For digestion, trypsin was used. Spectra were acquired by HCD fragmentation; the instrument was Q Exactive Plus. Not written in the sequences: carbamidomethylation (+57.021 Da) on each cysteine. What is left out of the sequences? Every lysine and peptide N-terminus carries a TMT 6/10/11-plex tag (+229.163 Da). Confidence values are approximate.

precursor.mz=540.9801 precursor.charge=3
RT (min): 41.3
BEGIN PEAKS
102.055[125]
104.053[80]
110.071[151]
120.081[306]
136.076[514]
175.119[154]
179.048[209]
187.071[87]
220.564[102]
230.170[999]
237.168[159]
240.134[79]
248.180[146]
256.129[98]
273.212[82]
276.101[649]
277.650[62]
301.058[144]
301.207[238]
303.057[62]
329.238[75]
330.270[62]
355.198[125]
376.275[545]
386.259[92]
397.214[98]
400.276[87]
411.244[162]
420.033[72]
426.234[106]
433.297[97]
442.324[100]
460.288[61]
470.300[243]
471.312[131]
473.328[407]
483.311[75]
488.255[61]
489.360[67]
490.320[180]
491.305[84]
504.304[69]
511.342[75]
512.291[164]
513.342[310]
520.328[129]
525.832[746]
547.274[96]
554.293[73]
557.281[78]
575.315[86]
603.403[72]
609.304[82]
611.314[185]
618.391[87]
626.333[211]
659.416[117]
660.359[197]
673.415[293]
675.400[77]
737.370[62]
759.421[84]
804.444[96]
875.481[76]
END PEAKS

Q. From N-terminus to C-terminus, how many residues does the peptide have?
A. 11 residues.

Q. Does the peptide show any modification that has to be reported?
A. No modification to report.

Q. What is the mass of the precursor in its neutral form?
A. In daltons, 1619.918, from (m/z − 1.00728) × 3.

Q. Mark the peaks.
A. 179.048 [y1 +C], 276.101 [y2 +P], 301.207 [b1 +A], 400.276 [b2 +V], 471.312 [b3 +A], 675.400 [b5 +FG], 804.444 [b6 +E], 875.481 [b7 +A], 673.415 [b9++ +LK], 273.212 [a1], 102.055 [imm. E], 120.081 [imm. F], 230.170 [intact tag]

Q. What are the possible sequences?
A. AVAFGEALKPC
Certainty: 99%

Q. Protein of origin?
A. Serine hydroxymethyltransferase (glyA, A0ABX6NE86), residues 267 to 277.